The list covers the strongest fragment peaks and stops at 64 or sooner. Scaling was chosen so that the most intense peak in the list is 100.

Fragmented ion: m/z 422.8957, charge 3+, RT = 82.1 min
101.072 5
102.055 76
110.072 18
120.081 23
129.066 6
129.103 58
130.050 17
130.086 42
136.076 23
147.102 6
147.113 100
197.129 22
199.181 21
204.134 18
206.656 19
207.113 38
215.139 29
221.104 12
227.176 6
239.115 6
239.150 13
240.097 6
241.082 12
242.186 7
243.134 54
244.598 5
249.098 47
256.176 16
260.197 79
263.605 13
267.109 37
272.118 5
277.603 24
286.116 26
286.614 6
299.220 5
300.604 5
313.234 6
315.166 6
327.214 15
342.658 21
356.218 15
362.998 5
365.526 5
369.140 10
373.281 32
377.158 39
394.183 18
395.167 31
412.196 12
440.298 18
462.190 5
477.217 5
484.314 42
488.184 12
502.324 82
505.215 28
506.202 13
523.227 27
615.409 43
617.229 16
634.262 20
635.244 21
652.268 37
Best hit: EHQQELEILK
Estimated probability: 99%
Elemental formula: C55H91N15O19
Monoisotopic mass: 1265.6616 Da
Explained intensity: 69%
Bond coverage: 8 of 9
Protein: Golgin subfamily A member 4 (GOLGA4, Q13439)
Organism: Homo sapiens
Stretches of unproven order: E1-H2
Fragment matches:
101.072 5 imm Q
102.055 76 a1
110.072 18 imm H
120.081 23 n/a
129.066 6 n/a
129.103 58 y1-H2O
130.050 17 n/a
130.086 42 y1-NH3
136.076 23 n/a
147.102 6 n/a
147.113 100 y1
197.129 22 n/a
199.181 21 internal IL-CO
204.134 18 n/a
206.656 19 n/a
207.113 38 n/a
215.139 29 internal EL-CO
221.104 12 n/a
227.176 6 internal IL
239.115 6 a2
239.150 13 n/a
240.097 6 n/a
241.082 12 n/a
242.186 7 y2-H2O
243.134 54 internal EL
244.598 5 n/a
249.098 47 b2-H2O
256.176 16 n/a
260.197 79 y2
263.605 13 n/a
267.109 37 b2
272.118 5 n/a
277.603 24 n/a
286.116 26 n/a
286.614 6 n/a
299.220 5 n/a
300.604 5 n/a
313.234 6 n/a
315.166 6 n/a
327.214 15 n/a
342.658 21 n/a
356.218 15 internal LEI
362.998 5 n/a
365.526 5 n/a
369.140 10 n/a
373.281 32 y3
377.158 39 b3-H2O
394.183 18 internal HQQ
395.167 31 b3
412.196 12 n/a
440.298 18 n/a
462.190 5 n/a
477.217 5 n/a
484.314 42 y4-H2O
488.184 12 n/a
502.324 82 y4
505.215 28 b4-H2O
506.202 13 b4-NH3
523.227 27 b4
615.409 43 y5
617.229 16 n/a
634.262 20 b5-H2O
635.244 21 b5-NH3
652.268 37 b5

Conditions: Sample origin: Homo sapiens. Sample conditions: material: colorectal tissue, microdissected cells (FFPE); clinical group: normal mucosa. Digest: trypsin. Fragmentation was carried out by HCD.